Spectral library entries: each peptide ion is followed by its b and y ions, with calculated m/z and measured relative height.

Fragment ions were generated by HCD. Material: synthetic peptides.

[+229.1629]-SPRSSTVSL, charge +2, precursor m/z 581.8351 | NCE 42
132.102 51 y1
219.134 100 y2
317.202 65 b1
318.202 7 y3
329.198 11 b4^2
372.714 17 b5^2
423.238 64 b6^2
423.738 18 y8^2
472.772 38 b7^2
516.288 66 b8^2
570.356 3 b3
593.314 4 y6
845.468 19 b6
846.468 42 y8
944.536 7 b7
1031.568 3 b8

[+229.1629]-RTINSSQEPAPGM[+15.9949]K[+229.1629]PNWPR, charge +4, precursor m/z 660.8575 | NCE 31
443.243 8 y9^3
444.759 8 b6^2
499.273 8 y11^3
508.788 25 b7^2
573.309 100 b8^2
621.836 17 b9^2
657.354 50 b10^2
664.361 33 y9^2
669.347 8 y5
748.406 67 y11^2
812.927 8 y12^2
1145.611 8 b8

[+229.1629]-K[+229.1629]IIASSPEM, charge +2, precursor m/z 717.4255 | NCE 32
150.058 4 y1
279.101 7 y2
376.154 72 y3
442.820 34 b4^2
463.186 14 y4
486.336 56 b5^2
529.852 100 b6^2
587.428 21 b1
642.900 86 b8^2
700.512 19 b2
813.596 25 b3
884.633 33 b4
971.665 50 b5
1058.697 60 b6

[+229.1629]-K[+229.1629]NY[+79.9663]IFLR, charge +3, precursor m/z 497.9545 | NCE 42
175.119 100 y1
288.203 16 y2
294.218 9 b1^2
351.239 34 b2^2
435.271 14 y3
472.754 67 b3^2
529.296 34 b4^2
548.355 8 y4
587.428 2 b1
602.830 15 b5^2
659.372 9 b6^2
701.471 2 b2
791.385 4 y5
905.428 7 y6
944.501 1 b3

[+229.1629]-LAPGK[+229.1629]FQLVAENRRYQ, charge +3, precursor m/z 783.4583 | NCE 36
147.076 11 y1
310.140 5 y2
343.254 100 b1
368.696 28 y5^2
414.291 89 b2
463.315 13 b5^2
466.241 19 y3
468.736 2 y7^2
518.270 2 y8^2
536.850 12 b6^2
568.366 2 b4
600.879 34 b7^2
622.342 7 y4
638.841 2 y10^2
657.421 27 b8^2
706.955 20 b9^2
736.385 13 y5
742.474 15 b10^2
806.995 13 b11^2
864.016 4 b12^2
936.465 5 y7
942.067 6 b13^2
968.042 43 y14^2
1003.560 38 y15^2
1035.533 4 y8
1148.617 4 y9

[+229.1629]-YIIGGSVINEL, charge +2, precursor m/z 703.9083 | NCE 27
132.102 2 y1
261.145 10 y2
375.187 24 y3
393.234 3 b1
488.271 7 y4
506.318 10 b2
587.340 2 y5
619.402 17 b3
733.445 8 b5
820.477 33 b6
919.545 100 b7
1032.629 69 b8
1146.672 18 b9
1275.715 2 b10

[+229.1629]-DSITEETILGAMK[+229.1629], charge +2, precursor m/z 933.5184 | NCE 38
345.197 100 b1
376.276 67 y1
432.229 30 b2
507.316 13 y2
545.313 17 b3
578.353 4 y3
635.375 19 y4
646.361 11 b4
748.459 10 y5
775.404 13 b5
861.543 3 y6
904.446 16 b6
962.591 4 y7
1005.494 17 b7
1118.578 7 b8

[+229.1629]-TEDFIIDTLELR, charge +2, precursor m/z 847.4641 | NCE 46
175.119 61 y1
288.203 58 y2
331.218 15 b1
417.246 4 y3
460.260 13 b2
530.330 5 y4
575.287 100 b3
631.377 41 y5
722.356 59 b4
746.404 4 y6
835.440 31 b5
859.488 2 y7
948.524 4 b6
972.572 2 y8
1063.551 13 b7
1119.641 6 y9
1164.599 1 b8
1234.668 1 y10

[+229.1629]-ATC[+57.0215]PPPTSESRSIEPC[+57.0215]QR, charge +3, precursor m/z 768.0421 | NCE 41
175.119 34 y1
301.207 34 b1
303.178 10 y2
402.255 22 b2
560.261 85 y4
562.286 100 b3
566.780 29 y9^2
659.338 7 b4
689.304 10 y5
773.868 5 y13^2
802.388 7 y6
807.411 6 b13^2
822.394 10 y14^2
870.920 34 y15^2
871.933 20 b14^2
889.420 20 y7
1001.459 7 y17^2

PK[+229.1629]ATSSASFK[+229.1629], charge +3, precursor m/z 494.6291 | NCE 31
228.163 12 b2^2
262.176 4 y2^2
263.681 28 b3^2
314.205 17 b4^2
357.721 7 b5^2
376.276 53 y1
401.237 7 b6^2
436.756 5 b7^2
455.318 19 b2
478.766 1 y7^2
480.272 7 b8^2
523.344 51 y2
526.355 20 b3
610.376 100 y3
627.403 12 b4
681.413 39 y4
692.914 5 y9^2
714.435 7 b5
768.445 30 y5
801.467 5 b6
855.477 32 y6
872.504 3 b7
956.525 4 y7
959.536 1 b8
1027.562 2 y8

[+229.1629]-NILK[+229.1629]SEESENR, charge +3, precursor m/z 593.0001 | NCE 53
175.119 54 y1
289.162 46 y2
344.213 100 b1
418.204 4 y3
457.297 44 b2
464.323 9 b4^2
505.237 16 y4
507.839 5 b5^2
570.381 17 b3
572.361 5 b6^2
634.279 8 y5
636.882 2 b7^2
763.322 3 y6
850.354 5 y7

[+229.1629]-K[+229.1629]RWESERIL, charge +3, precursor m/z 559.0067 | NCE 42
132.102 32 y1
245.186 15 y2
294.218 7 b1^2
372.268 24 b2^2
401.287 46 y3
465.308 5 b3^2
529.829 24 b4^2
530.330 17 y4
544.796 7 y8^2
573.345 12 b5^2
617.362 59 y5
637.867 100 b6^2
715.917 5 b7^2
746.404 17 y6
932.484 24 y7
1274.726 5 b6

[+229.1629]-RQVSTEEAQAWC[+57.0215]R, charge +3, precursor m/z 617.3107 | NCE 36
175.119 100 y1
193.639 16 b1^2
257.669 28 b2^2
307.203 10 b3^2
335.150 38 y2
350.719 18 b4^2
386.271 20 b1
401.243 14 b5^2
465.764 65 b6^2
514.330 4 b2
521.229 46 y3
530.285 87 b7^2
565.804 42 b8^2
592.266 83 y4
613.398 4 b3
629.833 58 b9^2
665.352 25 b10^2
700.430 2 b4
720.325 39 y5
791.362 43 y6
801.478 4 b5
838.407 5 b12^2
920.404 18 y7
930.521 8 b6
1049.447 8 y8
1059.563 8 b7
1130.600 5 b8
1150.495 4 y9
1237.527 2 y10

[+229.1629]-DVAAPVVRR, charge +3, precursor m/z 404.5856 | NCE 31
175.119 45 y1
215.648 2 y3^2
313.708 34 y5^2
331.220 3 y2
345.197 25 b1
349.227 7 y6^2
384.746 4 y7^2
430.288 12 y3
434.280 23 y8^2
444.266 62 b2
515.303 100 b3
519.319 7 b8^2
586.340 72 b4
626.410 23 y5
683.393 2 b5
697.447 4 y6
768.484 3 y7
782.461 5 b6
881.529 2 b7